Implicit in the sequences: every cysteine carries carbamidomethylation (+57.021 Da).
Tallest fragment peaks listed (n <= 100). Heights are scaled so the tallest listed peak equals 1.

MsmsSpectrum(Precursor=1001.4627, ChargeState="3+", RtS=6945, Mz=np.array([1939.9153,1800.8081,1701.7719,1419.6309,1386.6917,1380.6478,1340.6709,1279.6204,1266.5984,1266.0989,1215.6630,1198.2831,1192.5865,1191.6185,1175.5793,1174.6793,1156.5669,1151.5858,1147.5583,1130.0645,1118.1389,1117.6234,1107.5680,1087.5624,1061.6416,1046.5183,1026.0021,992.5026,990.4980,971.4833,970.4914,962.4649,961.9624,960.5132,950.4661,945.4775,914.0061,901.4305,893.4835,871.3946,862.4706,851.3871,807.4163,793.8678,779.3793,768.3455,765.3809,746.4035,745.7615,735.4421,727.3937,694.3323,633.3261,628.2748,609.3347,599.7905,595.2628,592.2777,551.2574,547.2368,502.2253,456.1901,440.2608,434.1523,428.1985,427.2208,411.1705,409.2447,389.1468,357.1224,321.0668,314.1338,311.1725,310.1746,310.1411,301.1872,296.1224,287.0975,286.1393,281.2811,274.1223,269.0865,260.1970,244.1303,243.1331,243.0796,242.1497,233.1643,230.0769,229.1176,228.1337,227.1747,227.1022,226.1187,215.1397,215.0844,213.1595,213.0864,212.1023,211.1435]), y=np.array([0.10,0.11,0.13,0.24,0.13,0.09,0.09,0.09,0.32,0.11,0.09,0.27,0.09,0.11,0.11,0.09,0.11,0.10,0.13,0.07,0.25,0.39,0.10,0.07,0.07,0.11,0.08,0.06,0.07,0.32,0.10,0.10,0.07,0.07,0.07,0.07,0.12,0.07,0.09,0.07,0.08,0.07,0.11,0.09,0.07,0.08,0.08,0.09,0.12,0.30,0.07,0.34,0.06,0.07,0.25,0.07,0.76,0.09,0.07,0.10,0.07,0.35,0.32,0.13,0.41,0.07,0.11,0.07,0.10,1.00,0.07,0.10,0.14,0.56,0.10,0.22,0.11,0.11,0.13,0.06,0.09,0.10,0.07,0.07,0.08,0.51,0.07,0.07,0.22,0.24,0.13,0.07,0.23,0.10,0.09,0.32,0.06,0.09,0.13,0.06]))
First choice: DNPSELCCIIVDSGYSFTHIVPYCR
Confidence in the match: 0.90
PTMs: only the fixed ones | Monoisotopic mass: 3001.3409 Da | Organism: Homo sapiens | Measured neutral mass: 3001.366 Da | Residues whose order the peaks leave open: D1-N2, P3-V11, S13-Y15, F17-H19, P22-R25
Fragment annotation:
b2: 230.0769
y4: 595.2628
y5: 694.3323
y13(2+): 793.8678
y6: 807.4163
y14(2+): 851.3871
y9: 1192.5865
y10: 1279.6204
y14: 1701.7719

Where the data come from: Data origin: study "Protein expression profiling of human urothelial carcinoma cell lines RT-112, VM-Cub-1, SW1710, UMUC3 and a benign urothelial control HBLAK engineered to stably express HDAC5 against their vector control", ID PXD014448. Source species: Homo sapiens. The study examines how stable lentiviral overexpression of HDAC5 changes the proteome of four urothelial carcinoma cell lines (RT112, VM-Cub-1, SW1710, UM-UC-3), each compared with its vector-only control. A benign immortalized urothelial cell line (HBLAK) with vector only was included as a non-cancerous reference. Experimental condition: strain: UM-UC-3; material: cultured cells; genotype: empty vector control; health: urothelial carcinoma; medium: DMEM GlutaMAX with 10% fetal calf serum. The protein sample was treated with trypsin for digestion. Which instrument and fragmentation? Q Exactive and HCD.